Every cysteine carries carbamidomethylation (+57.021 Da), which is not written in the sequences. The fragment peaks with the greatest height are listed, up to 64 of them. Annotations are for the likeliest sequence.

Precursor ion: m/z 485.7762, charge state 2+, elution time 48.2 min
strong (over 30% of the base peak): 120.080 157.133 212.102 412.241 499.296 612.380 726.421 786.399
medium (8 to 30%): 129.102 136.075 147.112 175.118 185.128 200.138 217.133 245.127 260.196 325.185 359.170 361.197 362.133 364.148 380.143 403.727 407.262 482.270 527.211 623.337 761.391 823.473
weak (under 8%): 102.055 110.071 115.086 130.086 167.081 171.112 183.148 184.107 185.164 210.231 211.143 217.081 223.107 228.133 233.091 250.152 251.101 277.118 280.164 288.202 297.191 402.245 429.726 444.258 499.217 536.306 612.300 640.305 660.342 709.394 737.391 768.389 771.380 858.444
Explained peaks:
  175.12 y(1)
  288.20 y(2)
  402.25 y(3)
  499.30 y(4)
  250.15 y(4)^2+
  612.38 y(5)
  726.42 y(6)
  823.47 y(7)
  412.24 y(7)^2+
  245.13 b(2)
  359.17 b(3)
  482.27 y(4)-17
  709.39 y(6)-17
  403.73 y(7)-17^2+
  217.13 a(2)
  183.15 int(LP-28)
  184.11 int(PN-28)
  200.14 int(NL-28)
  211.14 int(LP)
  212.10 int(PN)
  228.13 int(NL)
  325.19 int(PNL)
  120.08 imm F
Sequence: FPNLPNLR
P(correct): 99%
Formula: C45H71N13O11
Calculated monoisotopic mass: 969.5396 Da
Explained intensity: 52%
Cleavages seen: 7 of 7
From protein: Acidic leucine-rich nuclear phosphoprotein 32 family member B-like (LOC116288169, A0A6P8HDY6)
Residues: 56-63
Precursor neutral mass: 969.538 Da
Cleavage: one end was not made by the enzyme
Order not fixed by the main ion series: none

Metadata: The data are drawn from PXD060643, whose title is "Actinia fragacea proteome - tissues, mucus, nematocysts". The sample originates from Actinia fragacea. Proteome survey of the sea anemone Actinia fragacea, comparing the venomous nematocyst extract with four tissues (acrorhagi, tentacles, mesenteric filaments, column) and mucus secretion. Nematocysts were isolated from pooled tentacles of specimen batches, and tissues and mucus were dissected from three specimens, to catalogue toxins, antimicrobial peptides and other bioactive proteins. Experimental condition: extract: SDT buffer protein extract, trypsin digest. The enzyme used for digestion was trypsin. These are HCD spectra acquired on Q Exactive HF.